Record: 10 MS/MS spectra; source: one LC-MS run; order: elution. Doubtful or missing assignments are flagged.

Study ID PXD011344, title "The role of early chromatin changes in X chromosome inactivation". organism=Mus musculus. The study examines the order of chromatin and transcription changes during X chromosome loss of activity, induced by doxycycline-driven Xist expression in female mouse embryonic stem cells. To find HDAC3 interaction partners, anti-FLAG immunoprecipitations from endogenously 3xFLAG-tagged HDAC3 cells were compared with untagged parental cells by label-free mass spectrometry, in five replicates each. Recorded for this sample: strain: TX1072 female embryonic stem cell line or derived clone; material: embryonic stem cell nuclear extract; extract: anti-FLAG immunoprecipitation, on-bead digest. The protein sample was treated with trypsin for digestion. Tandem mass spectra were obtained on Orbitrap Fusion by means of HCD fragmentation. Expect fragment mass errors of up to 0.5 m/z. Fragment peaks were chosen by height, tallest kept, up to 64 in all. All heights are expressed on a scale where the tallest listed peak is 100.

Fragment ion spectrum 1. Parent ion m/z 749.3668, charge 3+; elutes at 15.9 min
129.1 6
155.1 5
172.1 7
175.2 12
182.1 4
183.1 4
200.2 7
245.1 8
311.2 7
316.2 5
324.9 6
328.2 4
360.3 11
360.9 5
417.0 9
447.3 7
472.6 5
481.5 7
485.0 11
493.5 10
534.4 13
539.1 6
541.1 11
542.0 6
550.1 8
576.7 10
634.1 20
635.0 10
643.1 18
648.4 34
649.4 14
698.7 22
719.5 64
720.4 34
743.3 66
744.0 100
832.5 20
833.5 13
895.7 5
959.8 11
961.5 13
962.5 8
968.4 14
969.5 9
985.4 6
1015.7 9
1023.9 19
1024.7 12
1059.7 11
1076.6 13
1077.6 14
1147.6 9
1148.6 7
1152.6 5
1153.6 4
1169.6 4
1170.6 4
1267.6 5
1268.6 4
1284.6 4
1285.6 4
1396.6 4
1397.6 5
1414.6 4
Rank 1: QSWLQEQAAGATQQAEKESR
Certainty: 0.55
Next best: TPEEIERLTVDEDLSDIDR selected as M+1 0.05
More than one sequence is compatible with the scan.
Peak labels, taking the likeliest candidate: 175.2 is y1+ | 245.1 is y2-NH3+ | 324.9 is y5++ | 360.3 is y6++ | 648.4 is y5+ | 649.4 is y5+ isotope | 719.5 is y6+ | 720.4 is y6+ isotope | 743.3 is p-H2O+++ | 1059.7 is y19++ | 1076.6 is y9+ | 1147.6 is y10+ | 1148.6 is y10+ isotope | 1152.6 is b11-H2O+

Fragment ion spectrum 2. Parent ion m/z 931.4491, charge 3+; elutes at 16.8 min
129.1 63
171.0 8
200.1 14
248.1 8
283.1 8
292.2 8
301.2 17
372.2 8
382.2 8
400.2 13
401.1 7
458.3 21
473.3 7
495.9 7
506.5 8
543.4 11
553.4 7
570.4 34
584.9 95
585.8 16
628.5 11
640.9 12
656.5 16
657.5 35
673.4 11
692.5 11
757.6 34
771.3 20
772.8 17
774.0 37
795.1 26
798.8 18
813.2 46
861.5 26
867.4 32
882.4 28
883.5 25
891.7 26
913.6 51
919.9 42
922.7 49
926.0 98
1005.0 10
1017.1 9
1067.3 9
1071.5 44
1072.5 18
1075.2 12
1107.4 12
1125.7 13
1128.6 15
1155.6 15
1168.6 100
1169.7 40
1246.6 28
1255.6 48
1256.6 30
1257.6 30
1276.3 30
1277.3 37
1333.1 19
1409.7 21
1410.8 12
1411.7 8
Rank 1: KLSVDNNTSATDYKSPPAENSDSPVR
Certainty: 0.99
Matched intensity: 48%
Taxon: Mus musculus
Peak labels: 301.2 is a3+ | 458.3 is y4+ | 543.4 is b5+ | 584.9 is y11++ | 628.5 is y12++ | 657.5 is b6+ | 692.5 is y13++ | 771.3 is b7+ | 774.0 is y14++ | 813.2 is b15++ | 861.5 is b16++ | 882.4 is y16++ | 1067.3 is b20++ | 1071.5 is y10+ | 1072.5 is y10+ isotope | 1125.7 is y21++ | 1168.6 is y11+ | 1169.7 is y11+ isotope | 1246.6 is b12+ | 1255.6 is y12+ | 1256.6 is y12+ isotope | 1276.3 is y24++ | 1333.1 is y25++ | 1409.7 is b13+ | 1410.8 is b13+ isotope

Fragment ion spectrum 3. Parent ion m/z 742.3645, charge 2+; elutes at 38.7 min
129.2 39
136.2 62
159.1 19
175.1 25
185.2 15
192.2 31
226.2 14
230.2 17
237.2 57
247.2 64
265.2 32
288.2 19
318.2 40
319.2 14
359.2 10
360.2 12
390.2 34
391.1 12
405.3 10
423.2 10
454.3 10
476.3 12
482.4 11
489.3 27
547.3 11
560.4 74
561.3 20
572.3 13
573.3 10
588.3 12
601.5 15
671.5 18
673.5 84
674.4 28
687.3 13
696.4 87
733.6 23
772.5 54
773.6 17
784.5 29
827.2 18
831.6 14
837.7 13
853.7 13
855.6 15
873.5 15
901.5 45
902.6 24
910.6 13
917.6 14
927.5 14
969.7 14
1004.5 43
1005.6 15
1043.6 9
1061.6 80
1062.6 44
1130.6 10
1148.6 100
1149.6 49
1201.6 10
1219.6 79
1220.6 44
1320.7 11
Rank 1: YTASGCEVIAVNTR
Certainty: 0.99
Matched intensity: 64%
Taxon: Mus musculus
Peak labels: 175.1 is y1+ | 237.2 is a2+ | 247.2 is b2-H2O+ | 265.2 is b2+ | 318.2 is b3-H2O+ | 390.2 is y3+ | 391.1 is y3+ isotope | 405.3 is b4-H2O+ | 423.2 is b4+ | 489.3 is y4+ | 560.4 is y5+ | 561.3 is y5+ isotope | 673.5 is y6+ | 674.4 is y6+ isotope | 733.6 is p-H2O++ | 772.5 is y7+ | 773.6 is y7+ isotope | 901.5 is y8+ | 902.6 is y8+ isotope | 1004.5 is y9+ | 1005.6 is y9+ isotope | 1061.6 is y10+ | 1062.6 is y10+ isotope | 1130.6 is y11-H2O+ | 1148.6 is y11+ | 1149.6 is y11+ isotope | 1201.6 is y12-H2O+ | 1219.6 is y12+ | 1220.6 is y12+ isotope | 1320.7 is y13+

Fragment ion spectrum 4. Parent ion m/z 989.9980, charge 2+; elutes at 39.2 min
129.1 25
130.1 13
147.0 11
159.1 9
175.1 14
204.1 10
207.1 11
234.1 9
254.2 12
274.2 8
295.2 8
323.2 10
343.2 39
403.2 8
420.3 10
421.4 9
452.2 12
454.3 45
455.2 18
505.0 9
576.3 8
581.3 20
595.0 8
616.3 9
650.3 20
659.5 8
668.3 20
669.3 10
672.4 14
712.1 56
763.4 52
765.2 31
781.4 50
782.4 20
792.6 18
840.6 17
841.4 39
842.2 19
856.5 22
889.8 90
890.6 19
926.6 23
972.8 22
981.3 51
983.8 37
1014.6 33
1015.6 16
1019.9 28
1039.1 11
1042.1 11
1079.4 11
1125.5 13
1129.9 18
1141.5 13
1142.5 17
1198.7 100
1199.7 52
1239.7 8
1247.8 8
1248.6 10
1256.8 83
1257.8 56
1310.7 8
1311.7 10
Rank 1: AGGHEESIPSPPGYSAVPVK
Certainty: 0.99
Matched intensity: 39%
Taxon: Mus musculus
Peak labels: 129.1 is b2+ or y1-H2O+ | 147.0 is y1+ | 295.2 is a4+ | 323.2 is b4+ | 343.2 is y3+ | 452.2 is b5+ | 581.3 is b6+ | 650.3 is b7-H2O+ | 668.3 is b7+ | 669.3 is b7+ isotope | 763.4 is y7+ or b8-H2O+ | 781.4 is b8+ | 782.4 is b8+ isotope | 981.3 is p-H2O++ | 1014.6 is y10+ | 1015.6 is y10+ isotope | 1141.5 is b12-H2O+ | 1198.7 is y12+ | 1199.7 is y12+ isotope | 1311.7 is y13+

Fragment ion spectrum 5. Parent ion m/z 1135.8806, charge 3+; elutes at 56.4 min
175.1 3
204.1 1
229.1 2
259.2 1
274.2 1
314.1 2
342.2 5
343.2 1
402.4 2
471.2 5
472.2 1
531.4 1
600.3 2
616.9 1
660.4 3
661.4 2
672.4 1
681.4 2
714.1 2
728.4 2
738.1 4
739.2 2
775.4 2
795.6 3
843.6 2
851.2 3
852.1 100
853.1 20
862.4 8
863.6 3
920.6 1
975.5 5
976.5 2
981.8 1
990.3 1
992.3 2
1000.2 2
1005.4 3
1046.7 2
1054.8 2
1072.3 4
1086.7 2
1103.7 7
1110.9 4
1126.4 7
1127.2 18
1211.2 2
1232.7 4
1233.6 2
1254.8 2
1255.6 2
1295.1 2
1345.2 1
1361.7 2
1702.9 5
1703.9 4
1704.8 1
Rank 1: QQDITEGKLFYRHSGPHSPGPVMDQFMFR
Certainty: 0.60
Peak labels: 175.1 is y1+ | 600.3 is y4+ | 852.1 is y15++ | 1702.9 is y15+

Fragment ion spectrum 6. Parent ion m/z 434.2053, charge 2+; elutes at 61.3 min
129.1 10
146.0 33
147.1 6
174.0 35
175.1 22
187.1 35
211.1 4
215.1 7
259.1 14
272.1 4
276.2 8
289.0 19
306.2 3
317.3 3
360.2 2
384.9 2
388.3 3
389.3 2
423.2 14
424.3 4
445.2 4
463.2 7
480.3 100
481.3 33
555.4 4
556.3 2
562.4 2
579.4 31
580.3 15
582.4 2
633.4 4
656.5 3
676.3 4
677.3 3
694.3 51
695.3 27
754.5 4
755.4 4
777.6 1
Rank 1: [+42.0106]-MDVGFTR
Certainty: 0.99
Matched intensity: 81%
Taxon: Mus musculus
Peak labels: 146.0 is a1+ | 174.0 is b1+ | 175.1 is y1+ | 259.1 is y2-NH3+ | 272.1 is b2-NH3+ | 276.2 is y2+ | 289.0 is b2+ | 360.2 is a3+ | 388.3 is b3+ | 423.2 is y3+ | 424.3 is y3+ isotope | 445.2 is b4+ | 463.2 is y4-NH3+ | 480.3 is y4+ | 481.3 is y4+ isotope | 579.4 is y5+ | 580.3 is y5+ isotope | 676.3 is y6-H2O+ | 694.3 is y6+ | 695.3 is y6+ isotope

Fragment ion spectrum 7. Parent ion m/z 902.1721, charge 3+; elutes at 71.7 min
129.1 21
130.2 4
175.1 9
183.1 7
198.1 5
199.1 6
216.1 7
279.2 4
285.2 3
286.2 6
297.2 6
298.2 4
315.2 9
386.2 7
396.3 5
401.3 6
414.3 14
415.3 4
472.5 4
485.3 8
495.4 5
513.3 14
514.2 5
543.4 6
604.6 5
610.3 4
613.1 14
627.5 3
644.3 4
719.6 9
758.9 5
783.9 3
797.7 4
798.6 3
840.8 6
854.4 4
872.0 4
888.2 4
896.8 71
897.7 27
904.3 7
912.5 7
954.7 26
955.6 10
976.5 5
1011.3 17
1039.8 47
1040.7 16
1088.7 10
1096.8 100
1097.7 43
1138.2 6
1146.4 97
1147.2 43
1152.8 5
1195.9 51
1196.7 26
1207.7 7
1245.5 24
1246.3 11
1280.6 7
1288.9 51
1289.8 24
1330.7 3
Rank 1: KSVVVNGIDLLENVPPRTENELLR
Certainty: 0.99
Matched intensity: 59%
Taxon: Mus musculus
Peak labels: 175.1 is y1+ | 198.1 is b2-H2O+ | 199.1 is b2-NH3+ | 216.1 is b2+ | 297.2 is b3-H2O+ | 315.2 is b3+ | 386.2 is a4+ | 396.3 is b4-H2O+ | 401.3 is y3+ | 414.3 is b4+ | 415.3 is b4+ isotope | 485.3 is a5+ | 495.4 is b5-H2O+ | 513.3 is b5+ or b10++ | 610.3 is b6-NH3+ | 613.1 is y10++ | 627.5 is b6+ | 644.3 is y5+ | 719.6 is y12++ | 783.9 is y13++ | 840.8 is y14++ | 912.5 is b9+ | 954.7 is y16++ | 1011.3 is y17++ | 1039.8 is y18++ | 1096.8 is y19++ | 1146.4 is y20++ | 1152.8 is b21++ | 1195.9 is y21++ | 1207.7 is y10-NH3+ | 1245.5 is y22++ | 1288.9 is y23++

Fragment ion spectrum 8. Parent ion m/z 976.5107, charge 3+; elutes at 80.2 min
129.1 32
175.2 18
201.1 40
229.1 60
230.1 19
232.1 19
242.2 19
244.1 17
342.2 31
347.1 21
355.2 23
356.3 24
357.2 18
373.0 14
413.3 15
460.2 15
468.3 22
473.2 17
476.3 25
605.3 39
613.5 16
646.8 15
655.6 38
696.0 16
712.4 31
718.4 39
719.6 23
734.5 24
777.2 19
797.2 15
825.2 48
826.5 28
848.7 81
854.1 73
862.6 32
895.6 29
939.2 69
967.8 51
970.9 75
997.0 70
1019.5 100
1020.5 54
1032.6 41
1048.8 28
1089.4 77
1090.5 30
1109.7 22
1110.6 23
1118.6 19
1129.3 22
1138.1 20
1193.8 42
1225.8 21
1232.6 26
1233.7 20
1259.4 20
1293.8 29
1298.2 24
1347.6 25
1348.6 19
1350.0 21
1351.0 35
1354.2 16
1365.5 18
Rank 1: VELAEKANKLQNELDNVSTLLEEAEK
Certainty: 0.99
Matched intensity: 41%
Taxon: Mus musculus
Peak labels: 129.1 is y1-H2O+ | 201.1 is a2+ | 229.1 is b2+ | 342.2 is b3+ | 347.1 is y3+ | 413.3 is b4+ | 476.3 is y4+ | 605.3 is y5+ | 718.4 is y6+ | 719.6 is y6+ isotope | 734.5 is b13++ | 848.7 is b15++ | 970.9 is p-H2O+++ | 1019.5 is y9+ | 1020.5 is y9+ isotope | 1118.6 is y10+ | 1193.8 is y21++ | 1232.6 is y11+ | 1233.7 is y11+ isotope | 1293.8 is y23++ | 1347.6 is y12+ | 1348.6 is y12+ isotope

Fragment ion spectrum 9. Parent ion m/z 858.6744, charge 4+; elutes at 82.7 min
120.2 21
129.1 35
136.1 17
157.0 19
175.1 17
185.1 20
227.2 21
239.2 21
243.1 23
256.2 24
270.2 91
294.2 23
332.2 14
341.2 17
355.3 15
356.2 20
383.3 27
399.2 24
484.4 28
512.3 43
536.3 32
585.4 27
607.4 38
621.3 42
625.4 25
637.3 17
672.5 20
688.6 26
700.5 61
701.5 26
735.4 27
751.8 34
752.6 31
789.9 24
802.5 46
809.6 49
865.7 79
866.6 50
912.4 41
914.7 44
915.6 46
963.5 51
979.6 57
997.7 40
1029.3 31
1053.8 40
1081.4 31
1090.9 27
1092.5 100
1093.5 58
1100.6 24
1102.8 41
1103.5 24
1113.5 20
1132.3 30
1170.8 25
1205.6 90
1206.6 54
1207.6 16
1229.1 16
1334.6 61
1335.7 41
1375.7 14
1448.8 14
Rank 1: VRPLSFPDQECCVEVINSTTLQLHTPEGYR
Certainty: 0.99
Matched intensity: 33%
Taxon: Mus musculus
Peak labels: 120.2 is immonium F | 136.1 is immonium Y | 157.0 is y1-H2O+ | 175.1 is y1+ | 239.2 is b2-NH3+ | 256.2 is b2+ | 399.2 is b7++ | 585.4 is b10++ | 607.4 is y10++ | 621.3 is y5+ | 637.3 is b11++ | 672.5 is a6+ | 688.6 is b12++ | 700.5 is b6+ | 701.5 is b6+ isotope | 802.5 is b14++ | 865.7 is y15++ | 912.4 is b8+ | 979.6 is y17++ | 1029.3 is y18++ | 1100.6 is y9+ | 1132.3 is y20++ | 1375.7 is b12+

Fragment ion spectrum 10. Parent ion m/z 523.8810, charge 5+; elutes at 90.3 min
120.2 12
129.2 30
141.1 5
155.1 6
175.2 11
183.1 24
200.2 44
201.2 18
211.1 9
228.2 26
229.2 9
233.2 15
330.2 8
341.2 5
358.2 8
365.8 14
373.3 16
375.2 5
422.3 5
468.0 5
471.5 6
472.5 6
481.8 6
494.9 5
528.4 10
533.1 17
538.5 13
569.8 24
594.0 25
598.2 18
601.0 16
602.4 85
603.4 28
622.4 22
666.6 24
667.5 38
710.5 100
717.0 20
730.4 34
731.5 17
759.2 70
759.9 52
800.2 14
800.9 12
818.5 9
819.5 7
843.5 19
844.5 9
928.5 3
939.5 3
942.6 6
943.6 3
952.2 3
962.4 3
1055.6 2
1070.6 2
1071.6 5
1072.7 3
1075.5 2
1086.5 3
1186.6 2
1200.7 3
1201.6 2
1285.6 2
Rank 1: INLFMQFRDHLEEVLKGGDVVR
Certainty: 0.99
Matched intensity: 54%
Taxon: Mus musculus
Peak labels: 120.2 is immonium F | 175.2 is y1+ | 200.2 is a2+ | 211.1 is b2-NH3+ | 228.2 is b2+ | 341.2 is b3+ | 365.8 is y7++ | 373.3 is y3+ | 422.3 is y8++ | 601.0 is y11++ | 602.4 is y6+ | 603.4 is y6+ isotope | 710.5 is b18+++ or y18+++ | 717.0 is y13-H2O++ | 730.4 is y7+ | 731.5 is y7+ isotope | 759.2 is y19+++ | 843.5 is y8+ | 844.5 is y8+ isotope | 942.6 is y9+ | 1071.6 is y10+ | 1072.7 is y10+ isotope | 1200.7 is y11+ | 1201.6 is y11+ isotope | 1285.6 is b10-NH3+